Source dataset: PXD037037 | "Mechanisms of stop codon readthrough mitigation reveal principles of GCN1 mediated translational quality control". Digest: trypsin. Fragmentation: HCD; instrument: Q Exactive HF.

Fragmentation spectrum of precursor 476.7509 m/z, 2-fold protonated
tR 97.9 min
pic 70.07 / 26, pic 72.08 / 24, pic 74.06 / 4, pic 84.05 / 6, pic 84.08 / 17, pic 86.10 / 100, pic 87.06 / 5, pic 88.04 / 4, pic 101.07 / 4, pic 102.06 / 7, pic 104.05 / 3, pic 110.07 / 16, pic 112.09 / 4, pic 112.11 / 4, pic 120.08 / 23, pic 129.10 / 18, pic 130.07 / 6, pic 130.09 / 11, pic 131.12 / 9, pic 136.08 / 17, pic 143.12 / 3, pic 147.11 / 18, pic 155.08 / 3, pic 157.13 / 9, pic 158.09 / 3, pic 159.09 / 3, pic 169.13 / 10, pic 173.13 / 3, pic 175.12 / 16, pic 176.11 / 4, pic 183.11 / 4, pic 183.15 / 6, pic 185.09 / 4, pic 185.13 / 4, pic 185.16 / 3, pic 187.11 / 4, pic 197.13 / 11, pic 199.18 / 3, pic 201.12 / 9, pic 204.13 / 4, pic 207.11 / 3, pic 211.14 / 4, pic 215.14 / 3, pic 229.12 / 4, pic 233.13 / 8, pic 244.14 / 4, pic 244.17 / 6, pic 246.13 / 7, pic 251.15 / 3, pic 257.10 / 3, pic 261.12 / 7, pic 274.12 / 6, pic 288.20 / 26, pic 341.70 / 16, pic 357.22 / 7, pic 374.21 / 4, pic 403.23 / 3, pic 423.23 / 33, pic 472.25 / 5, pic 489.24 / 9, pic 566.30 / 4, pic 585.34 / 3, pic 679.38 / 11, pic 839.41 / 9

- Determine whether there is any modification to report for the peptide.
  Yes. On the peptide: carbamidomethylation on C2.

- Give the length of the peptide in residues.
  It contains 7 residues.

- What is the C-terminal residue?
  Arginine [R].

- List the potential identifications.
  IC(cam)LYDLR (secure)

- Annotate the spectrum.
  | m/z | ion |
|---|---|
| 86.10 | L/I immonium |
| 88.04 | D immonium |
| 112.09 | R-NH3 immonium |
| 136.08 | Y immonium |
| 158.09 | y1-NH3 |
| 175.12 | y1 |
| 246.13 | a2 |
| 274.12 | b2 |
| 288.20 | y2 |
| 403.23 | y3 |
| 566.30 | y4 |
| 679.38 | y5 |
| 839.41 | y6 |